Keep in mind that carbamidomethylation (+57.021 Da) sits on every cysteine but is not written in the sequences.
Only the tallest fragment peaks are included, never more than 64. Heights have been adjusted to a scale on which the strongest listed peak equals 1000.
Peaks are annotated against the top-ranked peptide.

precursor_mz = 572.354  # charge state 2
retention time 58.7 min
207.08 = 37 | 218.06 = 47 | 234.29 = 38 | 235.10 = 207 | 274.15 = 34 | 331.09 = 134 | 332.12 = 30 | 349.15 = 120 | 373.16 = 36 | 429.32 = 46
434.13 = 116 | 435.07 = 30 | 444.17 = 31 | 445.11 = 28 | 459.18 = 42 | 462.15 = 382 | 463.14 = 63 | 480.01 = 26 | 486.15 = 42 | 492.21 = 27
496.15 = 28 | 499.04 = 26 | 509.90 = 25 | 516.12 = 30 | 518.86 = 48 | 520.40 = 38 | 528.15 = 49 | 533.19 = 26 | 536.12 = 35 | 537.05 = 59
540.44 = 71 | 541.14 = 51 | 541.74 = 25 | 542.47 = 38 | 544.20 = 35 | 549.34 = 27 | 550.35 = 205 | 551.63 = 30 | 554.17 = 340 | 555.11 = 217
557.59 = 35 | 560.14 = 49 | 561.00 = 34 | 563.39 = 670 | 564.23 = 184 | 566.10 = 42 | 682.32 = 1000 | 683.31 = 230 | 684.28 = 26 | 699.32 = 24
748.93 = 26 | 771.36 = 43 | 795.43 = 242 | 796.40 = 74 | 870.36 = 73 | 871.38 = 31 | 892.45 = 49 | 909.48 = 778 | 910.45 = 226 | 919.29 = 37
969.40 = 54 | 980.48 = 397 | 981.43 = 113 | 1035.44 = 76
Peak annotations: 682.32 [y6] | 909.48 [y8] | 563.39 [prec-H2O(2+)] | 980.48 [y9] | 462.15 [b4] | 795.43 [y7] | 683.31 [y6 13C] | 910.45 [y8 13C] | 235.10 [b2] | 331.09 [b3-H2O] | 349.15 [b3] | 434.13 [a4] | 981.43 [y9 13C] | 796.40 [y7 13C] | 870.36 [b8] | 463.14 [b4 13C] | 969.40 [b9] | 541.14 [b5-H2O] | 892.45 [y8-NH3] | 771.36 [b7] | 486.15 [y4] | 207.08 [a2] | 373.16 [y3] | 274.15 [y2] | 444.17 [b4-H2O] | 871.38 [b8 13C]
Ranking:
1. [+26.0157]-HANLPVLVVR: moderate

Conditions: Origin (species): Escherichia coli. Conditions of this sample: method: C18 nanoLC, Orbitrap Fusion Lumos, positive mode, DDA CID. Digestion was done with trypsin. Fragmentation was carried out by CID. MS2 resolution: low (0.5 m/z tolerance).